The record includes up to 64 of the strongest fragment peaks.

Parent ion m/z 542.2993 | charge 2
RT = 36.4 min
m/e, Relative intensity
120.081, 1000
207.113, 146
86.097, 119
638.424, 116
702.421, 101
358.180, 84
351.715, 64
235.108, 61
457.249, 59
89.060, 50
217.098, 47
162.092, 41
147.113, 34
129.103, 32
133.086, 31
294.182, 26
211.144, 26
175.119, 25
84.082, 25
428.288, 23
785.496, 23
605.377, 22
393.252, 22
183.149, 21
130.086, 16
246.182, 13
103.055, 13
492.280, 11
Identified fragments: 147.113 [y1]; 246.182 [y2]; 492.280 [y4]; 605.377 [y5]; 702.421 [y6]; 351.715 [y6^2+]; 235.108 [b2]; 129.103 [y1-H2O]; 130.086 [y1-NH3]; 428.288 [y4-CH4SO]; 638.424 [y6-CH4SO]; 785.496 [y7-CH4SO]; 217.098 [b2-H2O]; 207.113 [a2]; 183.149 [internal PL-CO]; 211.144 [internal PL]; 358.180 [internal PLM[+15.9949]]; 457.249 [internal PLM[+15.9949]V]; 84.082 [immonium K-NH3]; 86.097 [immonium L/I]; 120.081 [immonium F]
Interpretation: FSFPLM[+15.9949]VVK (prob. 0.99)
Mods: oxidation on M6
Molecular formula: C53H82N10O12S
Mass error: +0.6 ppm
Intensity explained: 91%
From protein: arginine--tRNA ligase (LMXM_27_1310, E9AZ37)
Organism: Leishmania mexicana
Observed mass: 1082.584 Da
Stretches of unproven order: F1-S2, M6-V7

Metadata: In terms of species, the sample is from Leishmania mexicana MHOM/GT/2001/U1103. Sample conditions: run type: fraction series; time: promastigote stage; material: deflagellated cell bodies; extract: detergent-soluble (1% octylglucoside supernatant); fraction: gel slice 3. The digest was prepared with trypsin. Data acquired on Q Exactive.